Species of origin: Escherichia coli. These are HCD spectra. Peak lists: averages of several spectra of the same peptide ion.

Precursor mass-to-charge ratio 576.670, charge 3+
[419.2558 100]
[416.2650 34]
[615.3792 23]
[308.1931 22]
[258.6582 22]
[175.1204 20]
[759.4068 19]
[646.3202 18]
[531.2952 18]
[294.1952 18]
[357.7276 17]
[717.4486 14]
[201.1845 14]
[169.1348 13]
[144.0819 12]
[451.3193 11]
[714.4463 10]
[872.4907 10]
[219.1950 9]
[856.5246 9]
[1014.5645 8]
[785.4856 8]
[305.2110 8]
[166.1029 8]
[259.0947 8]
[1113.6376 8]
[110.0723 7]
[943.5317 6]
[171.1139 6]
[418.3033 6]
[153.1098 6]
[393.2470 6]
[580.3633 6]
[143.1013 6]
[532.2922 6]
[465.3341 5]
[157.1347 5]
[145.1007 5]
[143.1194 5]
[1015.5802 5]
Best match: (+304.21)-NPVVAALLDDGLAR (99%)
Modifications: an iTRAQ 8-plex tag on the N-terminus
Chemical formula: C69[13C]7H130N21[15N]O23
Monoisotopic mass: 1726.9884 Da
From protein: Ribosomal RNA small subunit methyltransferase J (rsmJ, P68567)
Position in protein: 119-132
Identified fragments:
419.26: b1
416.27: y4
615.38: b3
175.12: y1
759.41: y7
646.32: y6
531.30: y5
714.45: b4
872.49: y8
856.52: b6
1014.56: y10
785.49: b5
305.21: cleaved tag
1113.64: y11
943.53: y9
171.11: internal VA
532.29: y5 M+1
143.12: internal VA-CO
1015.58: y10 M+1